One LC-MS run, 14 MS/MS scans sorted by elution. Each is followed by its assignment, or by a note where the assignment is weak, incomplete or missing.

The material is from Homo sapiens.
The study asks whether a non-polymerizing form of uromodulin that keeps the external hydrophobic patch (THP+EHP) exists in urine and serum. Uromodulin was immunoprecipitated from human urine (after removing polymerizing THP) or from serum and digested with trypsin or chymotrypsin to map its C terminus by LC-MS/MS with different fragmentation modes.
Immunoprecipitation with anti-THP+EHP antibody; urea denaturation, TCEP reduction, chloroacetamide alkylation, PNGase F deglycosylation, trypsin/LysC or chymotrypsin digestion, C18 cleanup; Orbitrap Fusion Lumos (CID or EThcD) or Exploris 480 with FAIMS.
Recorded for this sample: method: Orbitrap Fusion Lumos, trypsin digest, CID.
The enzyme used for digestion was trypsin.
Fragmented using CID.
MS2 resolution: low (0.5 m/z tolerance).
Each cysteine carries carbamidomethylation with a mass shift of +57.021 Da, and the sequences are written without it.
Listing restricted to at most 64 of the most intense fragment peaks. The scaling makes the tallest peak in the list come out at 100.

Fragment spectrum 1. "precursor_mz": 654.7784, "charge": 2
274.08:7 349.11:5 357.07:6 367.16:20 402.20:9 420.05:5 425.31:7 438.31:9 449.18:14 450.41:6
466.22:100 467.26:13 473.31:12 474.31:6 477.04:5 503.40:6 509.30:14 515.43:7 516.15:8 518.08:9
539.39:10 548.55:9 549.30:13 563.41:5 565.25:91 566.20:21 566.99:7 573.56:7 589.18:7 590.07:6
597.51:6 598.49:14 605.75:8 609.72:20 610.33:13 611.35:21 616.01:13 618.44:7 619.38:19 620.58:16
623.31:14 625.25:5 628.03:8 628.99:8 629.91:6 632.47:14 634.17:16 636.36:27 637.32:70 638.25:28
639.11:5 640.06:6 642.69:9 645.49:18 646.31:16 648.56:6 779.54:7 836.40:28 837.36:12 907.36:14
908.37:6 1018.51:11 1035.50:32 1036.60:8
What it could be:
1. LCQAGDDSNSNK	99%
Theoretical neutral mass: 1307.5412 Da | Error: +0.8 ppm | Source protein: Polymeric immunoglobulin receptor (PIGR, P01833)
Assigned peaks: b2 274.08 | b3 402.20 | b4 473.31 | y5 549.30 | y11++ 598.49 | y8 836.40 | y8 iso1 837.36 | y9 907.36 | y9 iso1 908.37 | y10 1035.50 | y10 iso1 1036.60

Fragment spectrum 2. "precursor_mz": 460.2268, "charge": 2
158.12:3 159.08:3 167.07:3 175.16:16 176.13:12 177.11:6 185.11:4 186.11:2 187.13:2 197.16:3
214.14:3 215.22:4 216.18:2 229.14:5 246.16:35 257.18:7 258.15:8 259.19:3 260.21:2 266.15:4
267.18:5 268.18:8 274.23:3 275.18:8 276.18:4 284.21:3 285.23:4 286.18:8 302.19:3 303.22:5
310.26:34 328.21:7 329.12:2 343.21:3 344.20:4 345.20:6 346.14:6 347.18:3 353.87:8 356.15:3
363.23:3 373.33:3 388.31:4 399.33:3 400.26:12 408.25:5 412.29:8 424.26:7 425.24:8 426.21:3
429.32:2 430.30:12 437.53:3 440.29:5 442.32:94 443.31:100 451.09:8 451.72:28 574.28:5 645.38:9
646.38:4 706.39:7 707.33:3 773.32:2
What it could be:
1. CNAWLQK	65%
Assigned peaks: y2 or b2 275.18 | b3-H2O 328.21 | b3 346.14 | y3 388.31 | y4 574.28 | y5 645.38 | y5 iso1 646.38 | b6 773.32

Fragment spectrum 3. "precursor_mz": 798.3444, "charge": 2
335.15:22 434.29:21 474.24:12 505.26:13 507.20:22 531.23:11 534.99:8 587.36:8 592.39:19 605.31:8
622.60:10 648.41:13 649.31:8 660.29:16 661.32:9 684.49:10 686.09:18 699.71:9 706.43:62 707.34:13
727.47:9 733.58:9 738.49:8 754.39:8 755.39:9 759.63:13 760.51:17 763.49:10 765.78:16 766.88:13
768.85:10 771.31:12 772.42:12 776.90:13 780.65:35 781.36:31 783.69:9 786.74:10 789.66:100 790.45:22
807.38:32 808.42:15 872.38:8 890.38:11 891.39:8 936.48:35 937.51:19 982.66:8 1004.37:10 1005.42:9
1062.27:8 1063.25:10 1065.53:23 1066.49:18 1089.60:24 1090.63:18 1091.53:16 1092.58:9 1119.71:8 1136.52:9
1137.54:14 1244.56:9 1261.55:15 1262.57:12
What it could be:
1. ALDCAEETNSAVCR	99%
Theoretical neutral mass: 1594.6716 Da | Error: +1.7 ppm | Source protein: Sulfhydryl oxidase 1 (QSOX1, O00391)
Assigned peaks: y2 335.15 | y3 434.29 | y4 505.26 | b5 531.23 | y5 592.39 | b6 660.29 | y6 706.43 | y6 iso1 707.34 | b7-H2O 771.31 | precursor-H2O++ 789.66 | y7 807.38 | y7 iso1 808.42 | b8-H2O 872.38 | b8 890.38 | b8 iso1 891.39 | y8 936.48 | y8 iso1 937.51 | b9 1004.37 | y9 1065.53 | y9 iso1 1066.49 | y10 1136.52 | b12-NH3 1244.56 | b12 1261.55 | b12 iso1 1262.57

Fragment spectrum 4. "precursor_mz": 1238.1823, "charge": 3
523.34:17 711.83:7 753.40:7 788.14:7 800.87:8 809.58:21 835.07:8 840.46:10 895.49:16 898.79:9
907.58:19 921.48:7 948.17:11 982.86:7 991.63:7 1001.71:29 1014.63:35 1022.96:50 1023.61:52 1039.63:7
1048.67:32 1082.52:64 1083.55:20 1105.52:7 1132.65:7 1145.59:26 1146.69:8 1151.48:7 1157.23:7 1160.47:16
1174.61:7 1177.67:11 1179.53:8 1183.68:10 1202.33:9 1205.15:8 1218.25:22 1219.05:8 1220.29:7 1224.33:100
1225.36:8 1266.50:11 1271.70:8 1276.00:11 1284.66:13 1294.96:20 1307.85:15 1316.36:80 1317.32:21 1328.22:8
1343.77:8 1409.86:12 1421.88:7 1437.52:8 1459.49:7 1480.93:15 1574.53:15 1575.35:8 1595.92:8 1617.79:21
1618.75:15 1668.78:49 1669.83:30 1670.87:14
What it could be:
1. GGQGHGCVSGGQPSGCGQPESNPCSQSYSQR(cit)GYGAR	40%
Assigned peaks: y5 523.34 | b8 753.40 | y14++ 809.58 | b18++ 835.07 | b9 840.46 | y8 895.49 | b20++ 948.17 | b21++ 991.63 | y18++ 1022.96 | b22-H2O++ 1039.63 | b22++ 1048.67 | b12 1082.52 | b12 iso1 1083.55 | y10 1145.59 | y10 iso1 1146.69 | b13 1179.53 | y22++ 1224.33 | b14 1266.50 | b26++ 1284.66 | y24++ 1316.36 | b27++ 1328.22 | b28++ 1409.86 | y27++ 1437.52 | y28++ 1480.93 | b31++ 1595.92 | y14 1617.79 | y14 iso1 1618.75 | b18 1668.78 | b18 iso1 1669.83

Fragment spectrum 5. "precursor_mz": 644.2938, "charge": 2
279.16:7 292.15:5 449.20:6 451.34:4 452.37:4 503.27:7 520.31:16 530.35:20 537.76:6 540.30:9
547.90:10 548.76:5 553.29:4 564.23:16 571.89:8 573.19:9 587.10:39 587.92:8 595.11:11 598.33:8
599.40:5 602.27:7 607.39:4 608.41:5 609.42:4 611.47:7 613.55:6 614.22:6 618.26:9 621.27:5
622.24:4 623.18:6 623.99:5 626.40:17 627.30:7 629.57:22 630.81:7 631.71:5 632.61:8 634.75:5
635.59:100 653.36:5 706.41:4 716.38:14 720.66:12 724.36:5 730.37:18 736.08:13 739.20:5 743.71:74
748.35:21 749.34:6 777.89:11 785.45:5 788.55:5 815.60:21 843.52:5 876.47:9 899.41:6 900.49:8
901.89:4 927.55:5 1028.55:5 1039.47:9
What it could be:
1. FTYQIADCNR	99%
Theoretical neutral mass: 1286.5714 Da | Error: +1.3 ppm | Source protein: Cubilin (CUBN, O60494)
Assigned peaks: y3 449.20 | y8++ 520.31 | b4 540.30 | y4 564.23 | y5-NH3 618.26 | precursor-H2O++ 635.59 | b5 653.36 | b6-H2O 706.41 | b6 724.36 | y6-H2O 730.37 | y6 748.35 | y6 iso1 749.34 | y7 876.47 | y8 1039.47

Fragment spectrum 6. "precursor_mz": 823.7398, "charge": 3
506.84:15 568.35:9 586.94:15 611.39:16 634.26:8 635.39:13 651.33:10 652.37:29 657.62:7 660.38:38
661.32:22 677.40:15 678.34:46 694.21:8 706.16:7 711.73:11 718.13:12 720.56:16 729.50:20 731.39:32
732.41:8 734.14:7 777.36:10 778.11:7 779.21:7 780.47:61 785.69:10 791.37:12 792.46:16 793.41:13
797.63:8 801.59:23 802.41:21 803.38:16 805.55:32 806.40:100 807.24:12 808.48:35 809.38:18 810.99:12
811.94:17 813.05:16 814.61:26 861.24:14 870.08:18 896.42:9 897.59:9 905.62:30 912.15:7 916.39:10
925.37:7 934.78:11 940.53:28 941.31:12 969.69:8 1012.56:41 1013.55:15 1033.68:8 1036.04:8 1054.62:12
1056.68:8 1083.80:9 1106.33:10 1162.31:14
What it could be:
1. TR(cit)VTGDHVDLTTCPLAAGAQQEK	45%
Assigned peaks: y11++ 586.94 | y6 660.38 | b13++ 729.50 | y7 731.39 | y7 iso1 732.41 | b16++ 870.08 | b17++ 905.62 | b19++ 969.69 | y10 1012.56 | y10 iso1 1013.55 | b20++ 1033.68 | y20++ 1056.68 | y21++ 1106.33 | b22++ 1162.31

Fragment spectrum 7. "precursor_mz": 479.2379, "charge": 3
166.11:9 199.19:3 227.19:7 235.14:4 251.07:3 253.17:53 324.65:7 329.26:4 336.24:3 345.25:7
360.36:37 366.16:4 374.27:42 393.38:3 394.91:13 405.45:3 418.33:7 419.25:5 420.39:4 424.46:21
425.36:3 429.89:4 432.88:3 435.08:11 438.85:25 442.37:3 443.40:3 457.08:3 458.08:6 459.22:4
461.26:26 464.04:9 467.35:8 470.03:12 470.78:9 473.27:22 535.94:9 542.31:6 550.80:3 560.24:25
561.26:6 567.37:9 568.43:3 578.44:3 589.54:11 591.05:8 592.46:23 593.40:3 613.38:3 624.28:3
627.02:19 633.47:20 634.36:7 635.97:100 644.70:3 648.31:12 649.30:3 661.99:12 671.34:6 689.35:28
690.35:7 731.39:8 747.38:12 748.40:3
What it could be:
1. LGPHAGDVEGHLSF	99%
Theoretical neutral mass: 1434.6892 Da | Error: +1.9 ppm | Source protein: Apolipoprotein A-IV (APOA4, P06727)
Assigned peaks: y1 166.11 | y2-H2O 235.14 | y2 253.17 | b7++ 324.65 | y3 366.16 | b8++ 374.27 | y7++ 394.91 | b13+++ 424.46 | b9++ 438.85 | b10++ 467.35 | precursor-H2O+++ 473.27 | b11++ 535.94 | y5-H2O 542.31 | y5 560.24 | y5 iso1 561.26 | b12++ 592.46 | b13-H2O++ 627.02 | y12++ 633.47 | b13++ 635.97 | b7 648.31 | b7 iso1 649.30 | y13++ 661.99 | y6-H2O 671.34 | y6 689.35 | y6 iso1 690.35 | b8 747.38 | b8 iso1 748.40

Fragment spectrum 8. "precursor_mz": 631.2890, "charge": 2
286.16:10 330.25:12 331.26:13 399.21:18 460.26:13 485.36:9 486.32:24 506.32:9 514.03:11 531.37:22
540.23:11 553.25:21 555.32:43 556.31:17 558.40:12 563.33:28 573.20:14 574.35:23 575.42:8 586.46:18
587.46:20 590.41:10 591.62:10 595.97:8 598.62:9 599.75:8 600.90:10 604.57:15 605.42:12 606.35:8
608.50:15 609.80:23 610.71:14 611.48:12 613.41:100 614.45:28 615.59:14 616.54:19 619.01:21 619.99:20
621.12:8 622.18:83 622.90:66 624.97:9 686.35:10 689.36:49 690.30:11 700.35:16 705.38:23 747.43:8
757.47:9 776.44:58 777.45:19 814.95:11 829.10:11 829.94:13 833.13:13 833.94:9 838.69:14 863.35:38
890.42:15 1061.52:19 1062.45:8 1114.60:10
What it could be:
1. (carb)-IEISSPCCPR	90%
Theoretical neutral mass: 1260.5591 Da | Error: +3.4 ppm | Source protein: Keratinocyte proline-rich protein (KPRP, Q5T749)
Assigned peaks: b2 286.16 | b3 399.21 | b4 486.32 | b5-H2O 555.32 | b5-H2O iso1 556.31 | b5 573.20 | y4-H2O 574.35 | y4-H2O iso1 575.42 | precursor-H2O++ 622.18 | y5 689.36 | y5 iso1 690.30 | y6 776.44 | y6 iso1 777.45 | y7 863.35

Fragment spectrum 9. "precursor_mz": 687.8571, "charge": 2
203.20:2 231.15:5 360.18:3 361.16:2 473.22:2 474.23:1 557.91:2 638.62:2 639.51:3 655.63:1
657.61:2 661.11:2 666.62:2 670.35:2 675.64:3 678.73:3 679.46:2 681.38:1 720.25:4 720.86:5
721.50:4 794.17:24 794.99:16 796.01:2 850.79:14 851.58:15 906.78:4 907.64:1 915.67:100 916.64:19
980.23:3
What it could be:
1. FLQNYQLAYSK	50%
Assigned peaks: precursor-H2O++ 678.73 | b6 794.17 | b6 iso1 794.99

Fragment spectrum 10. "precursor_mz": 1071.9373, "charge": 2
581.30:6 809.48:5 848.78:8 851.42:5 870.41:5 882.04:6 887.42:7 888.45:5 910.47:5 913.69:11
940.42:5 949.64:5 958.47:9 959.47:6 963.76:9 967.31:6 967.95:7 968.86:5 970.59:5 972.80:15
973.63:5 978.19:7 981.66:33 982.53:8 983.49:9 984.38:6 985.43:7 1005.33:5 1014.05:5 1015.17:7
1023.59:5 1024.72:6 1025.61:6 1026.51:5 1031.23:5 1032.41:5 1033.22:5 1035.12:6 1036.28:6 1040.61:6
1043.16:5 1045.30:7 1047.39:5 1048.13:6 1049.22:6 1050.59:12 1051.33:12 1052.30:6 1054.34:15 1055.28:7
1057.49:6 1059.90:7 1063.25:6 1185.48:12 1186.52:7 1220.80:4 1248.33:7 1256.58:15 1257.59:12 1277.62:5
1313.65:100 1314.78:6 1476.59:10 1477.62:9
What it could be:
1. STEYGEGYACDTDLRGWY	99%
Theoretical neutral mass: 2141.8636 Da | Error: -1.7 ppm | Source protein: Uromodulin (UMOD, P07911)
Assigned peaks: y4 581.30 | y6 809.48 | b8 887.42 | y7 910.47 | y15++ 913.69 | b9-H2O 940.42 | b9 958.47 | b9 iso1 959.47 | b17++ 981.66 | y9 1185.48 | y9 iso1 1186.52 | y10 1256.58 | y10 iso1 1257.59 | y12 1476.59 | y12 iso1 1477.62

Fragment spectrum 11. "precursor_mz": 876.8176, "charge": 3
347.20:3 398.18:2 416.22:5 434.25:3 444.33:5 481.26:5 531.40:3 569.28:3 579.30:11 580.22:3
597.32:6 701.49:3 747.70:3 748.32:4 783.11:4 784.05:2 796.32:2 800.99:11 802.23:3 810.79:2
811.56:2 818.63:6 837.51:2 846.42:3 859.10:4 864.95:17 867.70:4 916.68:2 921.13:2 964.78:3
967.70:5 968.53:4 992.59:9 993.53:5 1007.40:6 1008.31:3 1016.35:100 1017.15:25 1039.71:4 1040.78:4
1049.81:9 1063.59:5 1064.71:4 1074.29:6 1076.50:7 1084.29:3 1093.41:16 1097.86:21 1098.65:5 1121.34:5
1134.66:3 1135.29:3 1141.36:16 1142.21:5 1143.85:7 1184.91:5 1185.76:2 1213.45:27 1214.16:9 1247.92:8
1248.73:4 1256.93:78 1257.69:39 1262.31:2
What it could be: none found

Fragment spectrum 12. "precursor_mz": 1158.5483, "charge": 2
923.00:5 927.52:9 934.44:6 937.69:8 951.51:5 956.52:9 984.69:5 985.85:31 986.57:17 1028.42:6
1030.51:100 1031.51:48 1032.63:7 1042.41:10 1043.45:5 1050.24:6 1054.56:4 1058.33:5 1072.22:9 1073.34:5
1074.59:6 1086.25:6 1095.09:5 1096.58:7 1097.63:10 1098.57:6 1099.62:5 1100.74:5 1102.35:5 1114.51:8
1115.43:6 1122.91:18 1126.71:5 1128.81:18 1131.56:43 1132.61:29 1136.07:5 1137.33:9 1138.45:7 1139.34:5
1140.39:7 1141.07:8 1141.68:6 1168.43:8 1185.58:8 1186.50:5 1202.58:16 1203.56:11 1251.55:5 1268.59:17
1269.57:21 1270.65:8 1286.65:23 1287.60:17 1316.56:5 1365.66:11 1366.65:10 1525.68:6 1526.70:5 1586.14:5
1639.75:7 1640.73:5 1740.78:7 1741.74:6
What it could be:
1. FALLMTNCYATPSSN(deam)ATDPLK	80%
Assigned peaks: y17-H2O++ 927.52 | b8-NH3 934.44 | b8 951.51 | y10 1030.51 | y10 iso1 1031.51 | b9-H2O 1096.58 | b9-NH3 1097.63 | b9-NH3 iso1 1098.57 | b9 1114.51 | b9 iso1 1115.43 | y11 1131.56 | y11 iso1 1132.61 | b10-NH3 1168.43 | b10 1185.58 | b10 iso1 1186.50 | y12 1202.58 | y12 iso1 1203.56 | b11-H2O 1268.59 | b11-NH3 1269.57 | b11-NH3 iso1 1270.65 | b11 1286.65 | b11 iso1 1287.60 | y13 1365.66 | y14 1525.68 | y14 iso1 1526.70 | y15 1639.75 | y15 iso1 1640.73 | y16 1740.78 | y16 iso1 1741.74

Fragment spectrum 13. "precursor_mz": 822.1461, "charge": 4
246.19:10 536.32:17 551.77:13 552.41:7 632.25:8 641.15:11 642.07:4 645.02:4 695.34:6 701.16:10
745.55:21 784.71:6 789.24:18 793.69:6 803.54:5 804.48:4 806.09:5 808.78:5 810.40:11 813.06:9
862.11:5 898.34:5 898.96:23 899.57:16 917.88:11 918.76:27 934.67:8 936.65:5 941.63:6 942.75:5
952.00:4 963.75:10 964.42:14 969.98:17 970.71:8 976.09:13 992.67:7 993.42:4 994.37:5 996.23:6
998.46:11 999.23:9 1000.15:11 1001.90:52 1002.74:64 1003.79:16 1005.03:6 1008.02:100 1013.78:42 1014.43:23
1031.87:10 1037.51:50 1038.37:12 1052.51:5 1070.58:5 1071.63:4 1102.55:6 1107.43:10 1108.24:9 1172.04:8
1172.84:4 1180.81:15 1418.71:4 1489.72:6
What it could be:
1. VFEAVEQASN(deam)LTQAPEEEPIPLDQLGGSCR	30%
2. VFEAVEQ(deam)ASNLTQAPEEEPIPLDQLGGSCR	15%
3. VFEAVEQASNLTQ(deam)APEEEPIPLDQLGGSCR	5%
These differ only in where the modification sits.
Assigned peaks (top candidate): y5 536.32 | y10++ 551.77 | y6-NH3 632.25 | b14++ 745.55 | b7 803.54 | y16++ 898.96 | y17++ 934.67 | y18++ 998.46 | y10 1102.55 | b13 1418.71 | b14 1489.72

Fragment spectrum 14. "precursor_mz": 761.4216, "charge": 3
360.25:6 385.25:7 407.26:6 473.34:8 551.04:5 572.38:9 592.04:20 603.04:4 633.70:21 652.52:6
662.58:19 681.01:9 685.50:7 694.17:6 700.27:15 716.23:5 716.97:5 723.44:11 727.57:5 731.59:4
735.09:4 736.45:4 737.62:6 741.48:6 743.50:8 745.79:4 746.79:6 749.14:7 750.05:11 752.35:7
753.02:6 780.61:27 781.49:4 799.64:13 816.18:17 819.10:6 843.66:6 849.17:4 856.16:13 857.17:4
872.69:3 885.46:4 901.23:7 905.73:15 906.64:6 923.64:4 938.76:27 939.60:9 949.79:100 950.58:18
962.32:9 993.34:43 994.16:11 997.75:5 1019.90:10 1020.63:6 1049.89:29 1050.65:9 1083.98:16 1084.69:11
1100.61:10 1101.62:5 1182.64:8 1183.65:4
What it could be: unknown